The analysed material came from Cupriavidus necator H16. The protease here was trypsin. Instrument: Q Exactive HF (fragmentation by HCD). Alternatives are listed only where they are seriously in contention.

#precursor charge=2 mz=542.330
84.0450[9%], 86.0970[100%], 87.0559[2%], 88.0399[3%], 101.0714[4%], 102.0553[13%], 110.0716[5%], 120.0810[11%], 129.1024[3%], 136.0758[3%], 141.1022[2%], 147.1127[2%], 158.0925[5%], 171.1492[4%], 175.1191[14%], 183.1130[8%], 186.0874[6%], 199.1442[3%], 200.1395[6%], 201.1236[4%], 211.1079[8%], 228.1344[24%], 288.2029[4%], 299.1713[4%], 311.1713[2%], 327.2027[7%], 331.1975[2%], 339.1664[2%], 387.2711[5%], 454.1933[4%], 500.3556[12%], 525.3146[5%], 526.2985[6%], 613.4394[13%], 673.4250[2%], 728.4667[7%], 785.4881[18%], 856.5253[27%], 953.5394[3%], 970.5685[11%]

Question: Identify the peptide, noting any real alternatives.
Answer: INAGDILVLR - 99%

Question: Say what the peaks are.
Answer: 86.0970 = imm L/I, 87.0559 = imm N, 88.0399 = imm D, 158.0925 = y1-NH3, 175.1191 = y1, 186.0874 = int. NA, 200.1395 = a2, 211.1079 = b2-NH3, 228.1344 = b2, 288.2029 = y2, 299.1713 = b3, 339.1664 = b4-NH3, 387.2711 = y3, 454.1933 = b5-NH3, 500.3556 = y4, 613.4394 = y5, 728.4667 = y6, 785.4881 = y7, 856.5253 = y8, 953.5394 = y9-NH3, 970.5685 = y9

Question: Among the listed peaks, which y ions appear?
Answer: y1, y2, y3, y4, y5, y6, y7, y8 and y9.

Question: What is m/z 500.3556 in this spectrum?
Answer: The peak at m/z 500.3556 belongs to y4, i.e. the last 4 residues (LVLR), charge 1+.

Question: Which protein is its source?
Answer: Dihydroxy-acid dehydratase (ilvD, Q0K7F8), residues 426 to 435.

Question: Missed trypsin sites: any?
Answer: Missed sites: 0.